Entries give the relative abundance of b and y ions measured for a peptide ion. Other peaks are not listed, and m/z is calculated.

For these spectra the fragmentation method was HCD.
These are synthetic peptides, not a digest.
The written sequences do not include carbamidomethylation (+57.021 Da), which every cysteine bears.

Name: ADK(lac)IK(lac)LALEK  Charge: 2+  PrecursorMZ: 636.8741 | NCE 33
147.113	28	y1
187.071	9	b2
276.155	16	y2
387.187	92	b3
389.239	23	y3
407.239	1	b6^2
442.758	4	b7^2
460.277	36	y4
499.300	2	b8^2
500.271	8	b4
543.842	14	y8^2
573.361	40	y5
601.356	1	y9^2
700.388	8	b5
773.477	100	y6
813.472	4	b6
884.509	19	b7
886.561	66	y7
1086.677	15	y8
1201.704	3	y9

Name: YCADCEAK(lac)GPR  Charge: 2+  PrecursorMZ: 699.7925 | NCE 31
175.119	100	y1
529.309	20	y4
600.346	19	y5
729.389	14	y6
1075.484	1	y9
1235.514	1	y10

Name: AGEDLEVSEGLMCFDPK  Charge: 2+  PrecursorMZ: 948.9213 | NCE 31
129.066	17	b2
147.113	29	y1
244.166	100	y2
258.108	22	b3
373.135	44	b4
486.219	29	b5
506.261	6	y4
615.262	26	b6
666.292	15	y5
706.315	6	y12^2
714.330	1	b7
797.332	16	y6
820.371	1	y14^2
910.416	4	y7
913.403	1	y16^2
967.438	30	y8
987.427	3	b10
1096.480	13	y9
1100.511	1	b11
1183.512	39	y10
1282.581	25	y11
1411.623	9	y12
1524.707	4	y13
1639.734	1	y14

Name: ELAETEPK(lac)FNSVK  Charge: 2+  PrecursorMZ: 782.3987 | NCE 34
147.113	9	y1
243.134	23	b2
246.181	4	y2
314.171	13	b3
333.213	6	y3
446.250	19	y7^2
447.256	13	y4
544.261	3	b5
594.325	21	y5
794.441	7	y6
891.493	100	y7
1020.536	19	y8
1121.584	29	y9
1250.626	16	y10
1321.663	18	y11

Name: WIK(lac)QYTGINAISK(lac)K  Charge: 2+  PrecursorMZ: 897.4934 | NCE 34
147.113	13	y1
300.171	24	b2
347.229	34	y2
434.261	100	y3
500.287	56	b3
502.293	2	y9^2
547.345	27	y4
618.382	26	y5
624.325	2	b10^2
628.345	7	b4
732.425	44	y6
747.912	3	y12^2
791.409	6	b5
804.454	3	y13^2
845.509	11	y7
902.531	56	y8
949.478	8	b7
1003.578	73	y9
1062.562	5	b8
1166.642	94	y10
1247.642	3	b10
1294.700	38	y11
1494.816	39	y12
1607.900	5	y13

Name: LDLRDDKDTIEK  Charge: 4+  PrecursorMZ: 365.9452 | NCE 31
147.113	47	y1
229.118	13	b2
245.647	2	y4^2
276.155	22	y2
307.169	1	b5^2
364.682	1	b6^2
367.208	11	y6^2
373.860	2	y9^3
389.239	8	y3
411.554	32	y10^3
424.722	44	y7^2
449.897	100	y11^3
482.235	2	y8^2
486.243	2	b8^2
490.287	23	y4
498.303	1	b4
536.767	4	b9^2
560.286	2	y9^2
593.309	1	b10^2
605.314	27	y5
616.828	1	y10^2
728.357	1	b6
848.436	1	y7
856.452	1	b7
1072.527	1	b9

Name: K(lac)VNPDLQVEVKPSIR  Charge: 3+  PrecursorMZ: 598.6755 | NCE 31
175.119	60	y1
256.147	5	b4^2
288.203	7	y2
300.192	54	b2
300.695	2	y5^2
313.661	1	b5^2
350.229	3	y6^2
370.203	15	b6^2
375.235	5	y3
414.235	43	b3
434.232	8	b7^2
464.285	6	y8^2
472.288	65	y4
483.766	3	b8^2
511.287	1	b4
528.314	10	y9^2
584.856	27	y10^2
600.383	26	y5
626.314	11	b5
642.370	3	y11^2
690.896	100	y12^2
699.451	20	y6
739.398	27	b6
747.917	59	y13^2
753.912	2	b13^2
828.494	41	y7
867.457	6	b7
927.562	34	y8
966.525	2	b8
1055.621	20	y9
1095.568	3	b9
1168.705	7	y10
1283.732	3	y11

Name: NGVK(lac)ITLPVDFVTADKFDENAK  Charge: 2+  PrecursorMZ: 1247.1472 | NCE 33
147.113	9	y1
576.262	9	y5
723.331	11	y6
848.415	15	y15^2
851.426	40	y7
966.453	19	y8
1037.490	18	y9
1138.537	30	y10
1237.606	11	y11
1384.674	26	y12
1499.701	19	y13
1695.822	100	y15
1909.954	21	y17

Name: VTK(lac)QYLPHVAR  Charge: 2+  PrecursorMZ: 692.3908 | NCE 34
175.119	14	y1
201.123	4	b2
246.156	9	y2
290.172	1	y5^2
345.224	4	y3
401.239	3	b3
482.283	5	y4
529.298	4	b4
579.336	77	y5
592.333	7	y9^2
605.335	2	b10^2
642.857	4	y10^2
692.361	100	b5
692.420	19	y6
805.445	1	b6
855.484	53	y7
983.542	44	y8
1039.557	1	b8
1138.625	1	b9
1183.658	13	y9
1284.706	3	y10

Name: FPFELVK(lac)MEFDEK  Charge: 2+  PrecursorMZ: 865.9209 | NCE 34
147.113	100	y1
245.128	75	b2
276.155	26	y2
521.239	33	b4
538.251	25	y4
667.293	20	y5
670.326	21	y10^2
798.334	57	y6
998.450	64	y7
1097.518	61	y8
1210.602	37	y9
1340.660	28	b10

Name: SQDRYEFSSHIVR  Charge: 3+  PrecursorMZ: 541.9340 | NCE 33
175.119	50	y1
216.098	22	b2
244.117	1	b4^2
262.669	72	y4^2
274.187	34	y2
306.185	25	y5^2
325.648	2	b5^2
331.125	3	b3
349.701	19	y6^2
387.271	97	y3
390.170	11	b6^2
423.235	16	y7^2
463.704	2	b7^2
487.226	13	b4
487.756	2	y8^2
507.220	3	b8^2
524.330	72	y4
569.288	2	y9^2
611.362	64	y5
619.265	11	b10^2
647.339	13	y10^2
650.289	15	b5
675.807	2	b11^2
698.394	73	y6
704.852	52	y11^2
725.341	2	b12^2
768.881	14	y12^2
779.332	100	b6
845.463	26	y7
926.400	29	b7
974.505	6	y8
1013.432	18	b8
1100.464	37	b9
1137.569	3	y9
1237.523	2	b10